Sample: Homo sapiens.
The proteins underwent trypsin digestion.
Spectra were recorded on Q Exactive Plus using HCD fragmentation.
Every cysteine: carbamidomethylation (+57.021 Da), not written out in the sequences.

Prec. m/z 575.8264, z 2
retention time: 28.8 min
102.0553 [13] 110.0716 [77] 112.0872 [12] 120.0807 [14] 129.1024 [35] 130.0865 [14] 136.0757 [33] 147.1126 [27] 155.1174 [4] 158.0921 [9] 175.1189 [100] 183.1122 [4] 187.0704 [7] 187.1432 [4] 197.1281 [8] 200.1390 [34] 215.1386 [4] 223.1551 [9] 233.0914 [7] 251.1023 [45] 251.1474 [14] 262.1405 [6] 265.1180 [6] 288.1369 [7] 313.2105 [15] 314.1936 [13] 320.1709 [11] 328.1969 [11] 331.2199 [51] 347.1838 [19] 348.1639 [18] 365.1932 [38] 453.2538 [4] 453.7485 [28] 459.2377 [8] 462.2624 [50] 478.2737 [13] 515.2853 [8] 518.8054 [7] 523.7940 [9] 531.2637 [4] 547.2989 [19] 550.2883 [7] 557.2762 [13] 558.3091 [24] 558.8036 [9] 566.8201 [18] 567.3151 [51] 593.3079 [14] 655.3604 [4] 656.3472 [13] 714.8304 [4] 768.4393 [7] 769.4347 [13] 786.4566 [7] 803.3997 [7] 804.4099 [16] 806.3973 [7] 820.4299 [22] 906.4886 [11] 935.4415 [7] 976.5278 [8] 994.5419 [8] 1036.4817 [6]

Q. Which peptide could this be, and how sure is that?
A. NIHLNLDRR (99%)

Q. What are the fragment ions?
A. y1 175.1189, imm(H) 110.0716, precursor-NH3++ 567.3151, y2 331.2199, y7++ 462.2624, b3 365.1932, a2 200.1390, y7-NH3++ 453.7485, b7 820.4299, b3-H2O 347.1838, precursor-H2O++ 566.8201, b3-NH3 348.1639, y2-H2O 313.2105, y6-NH3 769.4347, y2-NH3 314.1936, b4 478.2737, y5-NH3 656.3472, imm(R-NH3) 112.0872, y7-NH3 906.4886, y1-NH3 158.0921, b8 976.5278, b7-NH3 803.3997, y6 786.4566, y8++ 518.8054, y5-H2O 655.3604, y7-H2O++ 453.2538

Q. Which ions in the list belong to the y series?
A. y1, y2, y6, y7 and y8.

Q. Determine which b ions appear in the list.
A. b3, b4, b7 and b8.

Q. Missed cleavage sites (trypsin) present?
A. 1, located after R8.